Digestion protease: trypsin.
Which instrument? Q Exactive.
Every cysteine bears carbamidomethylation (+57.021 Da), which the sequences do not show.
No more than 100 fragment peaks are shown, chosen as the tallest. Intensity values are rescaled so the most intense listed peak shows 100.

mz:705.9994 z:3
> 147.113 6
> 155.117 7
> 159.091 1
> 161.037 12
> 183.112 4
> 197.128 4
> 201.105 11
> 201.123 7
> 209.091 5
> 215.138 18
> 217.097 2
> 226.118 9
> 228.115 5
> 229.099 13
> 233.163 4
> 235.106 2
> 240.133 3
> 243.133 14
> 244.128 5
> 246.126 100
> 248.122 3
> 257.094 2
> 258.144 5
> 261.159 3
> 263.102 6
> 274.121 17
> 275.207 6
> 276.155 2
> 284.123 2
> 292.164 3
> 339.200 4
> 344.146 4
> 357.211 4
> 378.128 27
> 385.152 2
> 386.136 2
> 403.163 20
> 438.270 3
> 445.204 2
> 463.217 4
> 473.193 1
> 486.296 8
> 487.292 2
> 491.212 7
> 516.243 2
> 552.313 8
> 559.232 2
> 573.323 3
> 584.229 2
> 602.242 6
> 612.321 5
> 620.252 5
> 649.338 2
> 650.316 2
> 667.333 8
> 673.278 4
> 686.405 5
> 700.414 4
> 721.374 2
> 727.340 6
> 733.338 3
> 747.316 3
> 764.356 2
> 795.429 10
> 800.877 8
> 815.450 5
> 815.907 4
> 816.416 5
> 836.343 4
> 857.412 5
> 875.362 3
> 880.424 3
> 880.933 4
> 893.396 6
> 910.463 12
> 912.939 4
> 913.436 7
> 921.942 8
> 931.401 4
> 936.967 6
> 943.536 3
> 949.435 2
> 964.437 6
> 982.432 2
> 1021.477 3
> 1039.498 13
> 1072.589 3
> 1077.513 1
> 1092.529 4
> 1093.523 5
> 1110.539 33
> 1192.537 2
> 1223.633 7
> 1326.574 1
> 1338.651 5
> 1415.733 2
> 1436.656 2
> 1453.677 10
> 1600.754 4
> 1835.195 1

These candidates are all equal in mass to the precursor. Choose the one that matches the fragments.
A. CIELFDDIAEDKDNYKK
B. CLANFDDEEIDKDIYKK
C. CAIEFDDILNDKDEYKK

CIELFDDIAEDKDNYKK, option A.

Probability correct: 0.99
What each peak is: 147.113 -> y1, 275.207 -> y2, 438.270 -> y3, 552.313 -> y4, 667.333 -> y5, 795.429 -> y6, 910.463 -> y7, 1039.498 -> y8, 1110.539 -> y9, 1223.633 -> y10, 612.321 -> y10(2+), 1338.651 -> y11, 1453.677 -> y12, 727.340 -> y12(2+), 1600.754 -> y13, 800.877 -> y13(2+), 857.412 -> y14(2+), 921.942 -> y15(2+), 274.121 -> b2, 403.163 -> b3, 516.243 -> b4, 649.338 -> y5-18, 650.316 -> y5-17, 1021.477 -> y8-18, 1092.529 -> y9-18, 1093.523 -> y9-17, 1436.656 -> y12-17, 912.939 -> y15-18(2+), 913.436 -> y15-17(2+), 385.152 -> b3-18, 875.362 -> b7-18, 246.126 -> a2, 215.138 -> internal IE-28, 233.163 -> internal LF-28, 235.106 -> internal FD-28, 243.133 -> internal IE, 244.128 -> internal DK, 261.159 -> internal LF, 263.102 -> internal FD, 292.164 -> internal YK, 344.146 -> internal DDI, 378.128 -> internal FDD, 491.212 -> internal LFDD